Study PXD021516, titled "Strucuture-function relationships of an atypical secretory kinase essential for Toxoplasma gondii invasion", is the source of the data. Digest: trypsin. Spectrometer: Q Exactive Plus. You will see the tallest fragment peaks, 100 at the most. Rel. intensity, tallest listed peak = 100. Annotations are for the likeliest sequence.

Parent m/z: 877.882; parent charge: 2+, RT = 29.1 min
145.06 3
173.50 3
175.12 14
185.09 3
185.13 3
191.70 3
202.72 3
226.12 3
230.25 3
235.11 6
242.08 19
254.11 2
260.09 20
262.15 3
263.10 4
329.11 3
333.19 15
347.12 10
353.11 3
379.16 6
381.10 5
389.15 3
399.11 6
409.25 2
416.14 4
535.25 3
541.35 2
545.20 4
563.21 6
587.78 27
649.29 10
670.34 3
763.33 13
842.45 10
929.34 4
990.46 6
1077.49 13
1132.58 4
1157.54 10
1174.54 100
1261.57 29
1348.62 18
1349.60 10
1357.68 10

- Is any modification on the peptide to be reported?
  No, nothing to report.

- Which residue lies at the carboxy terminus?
  Arginine (R)

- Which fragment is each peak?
  145.06 is b2; 175.12 is y1; 185.09 is internal SP; 235.11 is internal FS; 242.08 is b3-18; 260.09 is b3; 262.15 is y2; 263.10 is internal DF; 333.19 is y3; 389.15 is b4-18; 535.25 is y5; 563.21 is b6-18; 587.78 is y11^2; 649.29 is y6; 763.33 is y7; 990.46 is y9; 1077.49 is y10; 1157.54 is y11-17; 1174.54 is y11; 1261.57 is y12; 1348.62 is y13

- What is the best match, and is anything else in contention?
  GSDFSSPSLNNNSDASR, 99%

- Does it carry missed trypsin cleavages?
  The peptide contains none.

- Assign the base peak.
  That's y11 at m/z 1174.54, in other words the last 11 residues (PSLNNNSDASR), charge 1+.

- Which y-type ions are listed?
  y1, y2, y3, y5, y6, y7, y9, y10, y11, y12 and y13.

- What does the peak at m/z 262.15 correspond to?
  For m/z 262.15, the assignment is y2: the last 2 residues (SR), charge 1+.